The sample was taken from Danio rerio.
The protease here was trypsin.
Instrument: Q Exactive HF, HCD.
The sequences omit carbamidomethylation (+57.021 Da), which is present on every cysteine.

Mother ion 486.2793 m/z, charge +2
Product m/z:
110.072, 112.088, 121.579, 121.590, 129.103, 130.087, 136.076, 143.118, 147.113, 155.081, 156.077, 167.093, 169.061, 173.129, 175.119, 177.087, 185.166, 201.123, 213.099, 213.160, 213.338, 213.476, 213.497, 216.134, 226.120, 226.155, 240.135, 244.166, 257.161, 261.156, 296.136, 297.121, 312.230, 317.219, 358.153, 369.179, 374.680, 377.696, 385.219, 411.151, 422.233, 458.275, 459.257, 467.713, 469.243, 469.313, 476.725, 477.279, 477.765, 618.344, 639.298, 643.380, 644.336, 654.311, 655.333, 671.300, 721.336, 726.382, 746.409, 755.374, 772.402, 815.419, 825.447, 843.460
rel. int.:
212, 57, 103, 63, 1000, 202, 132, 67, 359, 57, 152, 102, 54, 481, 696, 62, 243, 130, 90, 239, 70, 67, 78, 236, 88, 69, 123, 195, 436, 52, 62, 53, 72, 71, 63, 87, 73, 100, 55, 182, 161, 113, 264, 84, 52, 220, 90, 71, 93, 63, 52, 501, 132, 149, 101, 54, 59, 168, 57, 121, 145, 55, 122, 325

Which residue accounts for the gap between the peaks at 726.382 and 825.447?
Taking the difference yields 99.065, in agreement with valine (V), residue mass 99.068.

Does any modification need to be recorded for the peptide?
Nope.

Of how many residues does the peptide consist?
Length: 9 residues.

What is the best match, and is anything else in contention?
KPQVSDAVK
Confidence in the match: almost certain, 99%
Alternative assignments: none found

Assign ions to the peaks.
129.103 is y(1)-H2O | 130.087 is y(1)-NH3 | 147.113 is y(1) | 226.155 is b(2) | 317.219 is y(3) | 422.233 is y(8)++ | 477.279 is precursor-H2O++ | 477.765 is precursor-NH3++ | 618.344 is y(6) | 726.382 is b(7) | 746.409 is y(7) | 825.447 is b(8) | 843.460 is y(8)